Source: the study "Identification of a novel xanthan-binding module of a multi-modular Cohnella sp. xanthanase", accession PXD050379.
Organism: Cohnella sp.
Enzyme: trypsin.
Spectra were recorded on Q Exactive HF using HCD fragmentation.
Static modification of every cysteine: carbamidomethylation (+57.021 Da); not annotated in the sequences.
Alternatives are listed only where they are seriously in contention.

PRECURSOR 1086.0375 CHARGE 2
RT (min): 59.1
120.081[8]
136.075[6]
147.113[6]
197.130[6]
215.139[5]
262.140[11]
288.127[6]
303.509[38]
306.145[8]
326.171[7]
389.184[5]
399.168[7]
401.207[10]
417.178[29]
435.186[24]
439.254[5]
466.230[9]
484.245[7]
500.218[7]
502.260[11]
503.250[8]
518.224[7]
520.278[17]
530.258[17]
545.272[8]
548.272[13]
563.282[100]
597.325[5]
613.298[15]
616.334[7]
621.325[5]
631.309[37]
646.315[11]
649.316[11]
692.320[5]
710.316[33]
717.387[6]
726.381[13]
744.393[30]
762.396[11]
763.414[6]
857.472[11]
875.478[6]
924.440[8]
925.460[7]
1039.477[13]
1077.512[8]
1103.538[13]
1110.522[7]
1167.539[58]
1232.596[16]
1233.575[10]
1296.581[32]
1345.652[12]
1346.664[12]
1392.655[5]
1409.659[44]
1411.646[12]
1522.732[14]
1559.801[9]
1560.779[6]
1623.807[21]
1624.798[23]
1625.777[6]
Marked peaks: y1 = 147.113 | y2 = 262.140 | y4 = 466.230 | y5 = 563.282 | y6 = 710.316 | y8 = 924.440 | y9 = 1039.477 | y10 = 1110.522 | y11 = 1167.539 | y12 = 1296.581 | y13 = 1409.659 | y14 = 1522.732 | y15 = 1623.807 | b3 = 306.145 | b4 = 435.186 | b5 = 548.272 | b6 = 649.316 | b7 = 762.396 | b8 = 875.478 | y5-H2O = 545.272 | y6-CH4SO = 646.315 | y6-H2O = 692.320 | y11-CH4SO = 1103.538 | y13-NH3 = 1392.655 | y15-CH4SO = 1559.801 | b4-H2O = 417.178 | b5-H2O = 530.258 | b6-H2O = 631.309 | b7-H2O = 744.393 | b8-H2O = 857.472 | a5 = 520.278 | a6 = 621.325 | prec-NH3++ = 1077.512 | int(IT-H2O) = 197.130 | int(IT) = 215.139 | imm(F) = 120.081 | y15 isotope = 1624.798
Likeliest peptide: FGTEITILEGADTIM(+15.99)PGFDK
P(correct): 99%
Modified residues: oxidation on M15 | Formula: C97H151N21O33S | Precursor error: +4.6 ppm | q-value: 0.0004 | Precursor neutral mass: 2170.060 Da | Residues the ladder does not order: F1-T3, T13-I14, G17-F18